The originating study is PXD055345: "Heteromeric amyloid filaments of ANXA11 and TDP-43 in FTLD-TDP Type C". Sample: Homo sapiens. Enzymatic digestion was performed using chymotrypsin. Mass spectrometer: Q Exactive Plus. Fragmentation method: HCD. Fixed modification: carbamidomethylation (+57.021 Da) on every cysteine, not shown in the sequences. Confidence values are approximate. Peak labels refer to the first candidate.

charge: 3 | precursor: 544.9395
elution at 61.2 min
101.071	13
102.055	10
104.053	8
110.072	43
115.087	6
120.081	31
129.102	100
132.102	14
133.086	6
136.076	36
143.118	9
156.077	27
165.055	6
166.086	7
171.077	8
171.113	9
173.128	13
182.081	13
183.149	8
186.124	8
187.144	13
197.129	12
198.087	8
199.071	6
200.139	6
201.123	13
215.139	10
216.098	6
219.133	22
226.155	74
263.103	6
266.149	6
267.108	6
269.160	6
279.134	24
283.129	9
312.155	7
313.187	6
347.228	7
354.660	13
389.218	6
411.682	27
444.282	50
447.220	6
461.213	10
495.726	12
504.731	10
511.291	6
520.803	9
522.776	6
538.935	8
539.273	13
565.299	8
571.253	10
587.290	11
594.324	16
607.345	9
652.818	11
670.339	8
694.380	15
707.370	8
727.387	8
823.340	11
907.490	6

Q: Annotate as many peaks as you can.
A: 101.071 is a1 | 102.055 is E immonium | 104.053 is M immonium | 110.072 is H immonium | 132.102 is y1 | 136.076 is Y immonium | 198.087 is b2-H2O | 199.071 is b2-NH3 | 201.123 is y2-H2O | 216.098 is b2 | 219.133 is y2 | 226.155 is int PK | 267.108 is int EH | 312.155 is b3-NH3 | 313.187 is int PKS | 347.228 is y3 | 354.660 is b6-H2O²⁺ | 389.218 is int YPK | 411.682 is b7-H2O²⁺ | 444.282 is y4 | 461.213 is b8-H2O²⁺ | 504.731 is b9-H2O²⁺ | 522.776 is y9²⁺ | 538.935 is precursor-H2O³⁺ | 539.273 is precursor-H2O³⁺ M+1 | 571.253 is b5-H2O | 607.345 is y5 | 652.818 is y11²⁺ | 694.380 is y6 | 823.340 is b7-NH3 | 907.490 is y8

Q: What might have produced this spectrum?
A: QSIMEHNVSYPKSL
Probability correct: 99%
Alternatives: none